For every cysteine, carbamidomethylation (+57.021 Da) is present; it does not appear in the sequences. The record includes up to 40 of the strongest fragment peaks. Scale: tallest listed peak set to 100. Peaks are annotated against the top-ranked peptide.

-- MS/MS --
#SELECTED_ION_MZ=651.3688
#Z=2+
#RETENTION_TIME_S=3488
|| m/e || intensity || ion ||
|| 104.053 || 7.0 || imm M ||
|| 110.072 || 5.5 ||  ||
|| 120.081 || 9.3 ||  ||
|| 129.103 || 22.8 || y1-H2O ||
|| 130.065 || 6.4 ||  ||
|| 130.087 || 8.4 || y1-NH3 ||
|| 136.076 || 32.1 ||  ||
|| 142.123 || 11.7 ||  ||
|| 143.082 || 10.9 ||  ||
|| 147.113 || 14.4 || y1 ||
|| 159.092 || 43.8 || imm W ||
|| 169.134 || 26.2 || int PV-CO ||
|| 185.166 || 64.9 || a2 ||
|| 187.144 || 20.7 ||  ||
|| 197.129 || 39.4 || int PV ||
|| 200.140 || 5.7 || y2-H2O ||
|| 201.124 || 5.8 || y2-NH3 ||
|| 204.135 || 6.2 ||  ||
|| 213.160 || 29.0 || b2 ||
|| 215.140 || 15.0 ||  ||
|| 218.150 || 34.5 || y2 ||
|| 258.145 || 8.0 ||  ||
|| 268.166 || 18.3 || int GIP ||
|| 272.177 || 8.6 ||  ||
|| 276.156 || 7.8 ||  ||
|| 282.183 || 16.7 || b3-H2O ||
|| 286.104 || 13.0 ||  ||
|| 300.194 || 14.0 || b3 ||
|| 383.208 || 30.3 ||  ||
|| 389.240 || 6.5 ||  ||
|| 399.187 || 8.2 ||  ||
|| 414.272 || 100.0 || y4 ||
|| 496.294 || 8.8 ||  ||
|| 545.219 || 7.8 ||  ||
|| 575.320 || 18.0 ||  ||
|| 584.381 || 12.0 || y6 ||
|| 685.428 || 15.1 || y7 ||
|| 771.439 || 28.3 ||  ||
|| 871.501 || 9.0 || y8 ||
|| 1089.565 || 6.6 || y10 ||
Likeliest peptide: IVSMWTGIPVAK (confidence 99%)
Modifications: none; Calculated monoisotopic mass: 1300.7213 Da; Mass error: +1.3 ppm; Explained intensity: 65%; Stretches of unproven order: I1-V2, G7-I8, P9-V10

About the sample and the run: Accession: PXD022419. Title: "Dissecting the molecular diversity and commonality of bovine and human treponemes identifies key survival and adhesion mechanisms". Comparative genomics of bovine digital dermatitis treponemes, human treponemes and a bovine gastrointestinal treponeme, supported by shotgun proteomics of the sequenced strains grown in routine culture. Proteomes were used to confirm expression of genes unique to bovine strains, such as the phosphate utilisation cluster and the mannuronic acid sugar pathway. Digestion protease: trypsin. For these measurements the instrument was Q Exactive.